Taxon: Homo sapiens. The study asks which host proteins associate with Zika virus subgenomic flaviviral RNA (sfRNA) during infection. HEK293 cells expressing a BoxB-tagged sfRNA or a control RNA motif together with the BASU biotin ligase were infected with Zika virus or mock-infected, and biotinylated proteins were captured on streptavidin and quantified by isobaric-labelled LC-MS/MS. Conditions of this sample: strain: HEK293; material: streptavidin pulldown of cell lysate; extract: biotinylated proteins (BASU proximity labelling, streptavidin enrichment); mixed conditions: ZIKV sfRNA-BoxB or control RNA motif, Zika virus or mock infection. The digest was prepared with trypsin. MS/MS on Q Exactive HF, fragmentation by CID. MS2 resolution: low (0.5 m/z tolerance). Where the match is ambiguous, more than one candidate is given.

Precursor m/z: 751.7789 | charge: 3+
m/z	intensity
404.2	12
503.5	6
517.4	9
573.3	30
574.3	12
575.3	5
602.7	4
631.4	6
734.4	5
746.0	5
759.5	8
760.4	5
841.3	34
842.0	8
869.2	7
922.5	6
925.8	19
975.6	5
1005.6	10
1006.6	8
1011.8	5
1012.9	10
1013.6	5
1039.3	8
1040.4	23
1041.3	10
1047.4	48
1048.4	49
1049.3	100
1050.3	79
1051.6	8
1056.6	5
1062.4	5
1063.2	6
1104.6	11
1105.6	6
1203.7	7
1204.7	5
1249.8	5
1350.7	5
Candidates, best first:
1) (tmtpro)-VINQYQVVK(tmtpro)PTAER (prob. 99%)
Modified residues: a TMTpro tag on the N-terminus and a TMTpro tag on K9; Chemical formula: C89[13C]14H171N23[15N]4O28; Calculated mass: 2252.3138 Da; Share of listed intensity explained: 38%; Backbone bonds with an ion: 11 of 13; From protein: Ubiquitin carboxyl-terminal hydrolase 10 (USP10, Q14694); Observed mass: 2252.315 Da
Explained peaks:
404.2	12	b1
503.5	6	y6^2
517.4	9	b2
573.3	30	y5
574.3	12	y5+i
575.3	5	unknown
602.7	4	unknown
631.4	6	b3
734.4	5	unknown
746.0	5	unknown
759.5	8	b4
760.4	5	b4+i
841.3	34	b9^2
842.0	8	unknown
869.2	7	y12^2
922.5	6	b5
925.8	19	y13^2
975.6	5	b12^2
1005.6	10	y6
1006.6	8	y6+i
1011.8	5	unknown
1012.9	10	unknown
1013.6	5	unknown
1039.3	8	unknown
1040.4	23	b13^2
1041.3	10	unknown
1047.4	48	unknown
1048.4	49	unknown
1049.3	100	unknown
1050.3	79	unknown
1051.6	8	unknown
1056.6	5	unknown
1062.4	5	unknown
1063.2	6	unknown
1104.6	11	y7
1105.6	6	y7+i
1203.7	7	y8
1204.7	5	y8+i
1249.8	5	unknown
1350.7	5	unknown